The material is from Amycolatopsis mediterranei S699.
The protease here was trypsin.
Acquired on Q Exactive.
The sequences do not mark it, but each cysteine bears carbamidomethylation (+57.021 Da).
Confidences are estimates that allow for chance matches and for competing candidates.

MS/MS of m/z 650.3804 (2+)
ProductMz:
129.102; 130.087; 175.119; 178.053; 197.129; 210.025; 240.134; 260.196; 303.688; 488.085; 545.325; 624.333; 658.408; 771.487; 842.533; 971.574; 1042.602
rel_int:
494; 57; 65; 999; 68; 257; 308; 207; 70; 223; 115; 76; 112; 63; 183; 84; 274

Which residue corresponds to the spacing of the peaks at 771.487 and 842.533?
Difference 71.046, in line with alanine (A) (residue mass 71.037).

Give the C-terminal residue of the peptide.
K = lysine.

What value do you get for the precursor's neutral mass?
By the relation M = (m/z − 1.00728) × 2, M is 1298.746 Da.

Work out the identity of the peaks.
129.102 is y1-H2O; 130.087 is y1-NH3; 240.134 is b2-H2O; 260.196 is y2; 545.325 is y5; 624.333 is b6-H2O; 658.408 is y6; 771.487 is y7; 842.533 is y8; 971.574 is y9; 1042.602 is y10

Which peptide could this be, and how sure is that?
EKAEAILGLDIK
Posterior probability: 0.99

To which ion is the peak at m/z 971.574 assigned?
What appears at m/z 971.574 is y9, namely the last 9 residues (EAILGLDIK), charge 1+.

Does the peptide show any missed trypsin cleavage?
n = 1; after K2.

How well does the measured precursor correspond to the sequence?
The m/z should be 650.3796 in theory, so the error is +1.3 ppm.